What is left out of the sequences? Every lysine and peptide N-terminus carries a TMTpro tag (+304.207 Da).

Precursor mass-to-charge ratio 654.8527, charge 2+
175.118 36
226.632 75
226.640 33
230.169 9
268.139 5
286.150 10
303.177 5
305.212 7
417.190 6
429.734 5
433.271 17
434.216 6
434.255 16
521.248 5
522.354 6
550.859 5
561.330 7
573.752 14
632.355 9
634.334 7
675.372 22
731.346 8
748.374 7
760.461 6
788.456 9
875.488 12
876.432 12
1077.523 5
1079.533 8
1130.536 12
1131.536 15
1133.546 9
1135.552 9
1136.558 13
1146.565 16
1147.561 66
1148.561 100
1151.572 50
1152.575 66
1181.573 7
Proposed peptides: {"QQNISMQR": "99%"}
Error: -2.5 ppm; Explained intensity: 25%; Cleavages seen: 7 of 7; From protein: Pericentriolar material 1 protein (Pcm1, Q9R0L6); Organism: Mus musculus
Explained peaks:
* 175.118 = y1
* 303.177 = y2
* 434.216 = y3
* 521.248 = y4
* 634.334 = y5
* 748.374 = y6
* 876.432 = y7
* 433.271 = b1
* 561.330 = b2
* 675.372 = b3
* 788.456 = b4
* 875.488 = b5
* 286.150 = y2-NH3
* 417.190 = y3-NH3
* 731.346 = y6-NH3
* 760.461 = a4
* 305.212 = intact tag

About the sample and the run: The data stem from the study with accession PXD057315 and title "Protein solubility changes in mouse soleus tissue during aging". The origin of the sample is Mus musculus. Sample conditions: run type: fraction series; material: soleus muscle; fraction: 54. Digestion was done with trypsin. Fragmentation by HCD; spectra measured on Orbitrap Exploris 480.